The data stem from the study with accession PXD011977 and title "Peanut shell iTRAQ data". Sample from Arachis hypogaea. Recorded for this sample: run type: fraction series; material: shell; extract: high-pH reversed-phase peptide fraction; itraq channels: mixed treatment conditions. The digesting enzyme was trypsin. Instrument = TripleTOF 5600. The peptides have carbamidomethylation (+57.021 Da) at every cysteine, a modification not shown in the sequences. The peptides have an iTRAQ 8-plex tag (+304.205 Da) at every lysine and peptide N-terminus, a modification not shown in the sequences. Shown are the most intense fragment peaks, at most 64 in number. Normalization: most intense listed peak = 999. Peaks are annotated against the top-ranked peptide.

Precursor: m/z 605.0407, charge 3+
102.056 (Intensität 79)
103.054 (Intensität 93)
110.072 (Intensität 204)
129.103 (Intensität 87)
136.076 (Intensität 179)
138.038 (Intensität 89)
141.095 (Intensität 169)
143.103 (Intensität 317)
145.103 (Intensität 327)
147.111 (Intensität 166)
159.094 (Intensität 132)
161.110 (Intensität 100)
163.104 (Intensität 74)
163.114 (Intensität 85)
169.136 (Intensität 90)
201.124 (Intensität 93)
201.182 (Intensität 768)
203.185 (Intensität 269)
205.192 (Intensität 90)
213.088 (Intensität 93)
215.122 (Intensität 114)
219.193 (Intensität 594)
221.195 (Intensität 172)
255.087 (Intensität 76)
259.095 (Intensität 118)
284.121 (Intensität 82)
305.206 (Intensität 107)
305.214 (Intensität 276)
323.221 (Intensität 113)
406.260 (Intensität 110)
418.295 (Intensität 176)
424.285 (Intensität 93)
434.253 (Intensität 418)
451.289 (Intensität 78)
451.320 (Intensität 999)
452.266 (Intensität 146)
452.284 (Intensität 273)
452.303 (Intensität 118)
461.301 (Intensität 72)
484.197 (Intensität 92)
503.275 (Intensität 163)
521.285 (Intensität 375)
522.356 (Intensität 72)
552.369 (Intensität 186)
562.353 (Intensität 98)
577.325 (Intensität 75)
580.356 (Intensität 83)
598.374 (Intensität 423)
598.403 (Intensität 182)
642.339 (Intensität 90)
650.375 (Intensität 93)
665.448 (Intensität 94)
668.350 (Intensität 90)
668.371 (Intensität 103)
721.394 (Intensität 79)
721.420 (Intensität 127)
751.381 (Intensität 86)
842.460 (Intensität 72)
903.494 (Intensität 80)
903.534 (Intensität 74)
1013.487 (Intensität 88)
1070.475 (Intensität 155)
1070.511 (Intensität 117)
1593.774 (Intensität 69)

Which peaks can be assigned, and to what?
m/z 305.21: whole tag
m/z 424.29: a1
m/z 451.32: y1
m/z 452.28: b1
m/z 552.37: y2
m/z 650.38: b3
m/z 665.45: y3
m/z 721.42: b4
m/z 903.53: b6-H2O

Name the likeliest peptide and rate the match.
FPTAVTVQITK
P(correct): 99%